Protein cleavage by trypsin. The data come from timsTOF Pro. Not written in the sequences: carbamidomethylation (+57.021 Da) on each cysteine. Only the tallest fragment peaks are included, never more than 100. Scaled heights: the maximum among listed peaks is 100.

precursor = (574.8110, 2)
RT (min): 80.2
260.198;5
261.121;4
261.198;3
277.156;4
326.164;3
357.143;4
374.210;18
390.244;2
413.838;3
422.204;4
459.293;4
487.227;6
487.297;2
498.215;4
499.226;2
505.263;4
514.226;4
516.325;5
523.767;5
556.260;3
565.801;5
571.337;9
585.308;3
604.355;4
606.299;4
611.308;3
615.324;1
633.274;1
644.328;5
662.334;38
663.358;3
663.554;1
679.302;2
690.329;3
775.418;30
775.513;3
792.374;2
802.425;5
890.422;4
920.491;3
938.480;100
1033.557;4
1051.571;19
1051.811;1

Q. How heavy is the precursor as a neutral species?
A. Subtract 1.00728 from the m/z and multiply the result by 2: 1147.607 Da.

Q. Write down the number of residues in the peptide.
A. 10 residues in total.

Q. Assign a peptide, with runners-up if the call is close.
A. PLYIGSEEIK
Match confidence: 0.99

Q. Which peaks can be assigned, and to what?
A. 260.198 y2+, 662.334 y6+, 775.418 y7+, 938.480 y8+, 1051.571 y9+, 374.210 b3+, 487.297 b4+, 644.328 y6-H2O+, 920.491 y8-H2O+, 1033.557 y9-H2O+, 565.801 precursor-H2O++, 277.156 int LY

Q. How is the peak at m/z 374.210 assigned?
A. What appears at m/z 374.210 is b3+, namely the first 3 residues (PLY), charge 1+.

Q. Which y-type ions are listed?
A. y2, y6, y7, y8 and y9.

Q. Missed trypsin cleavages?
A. It has none.

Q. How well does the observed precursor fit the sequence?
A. m/z calculated: 574.8135. Resulting error: -4.4 ppm.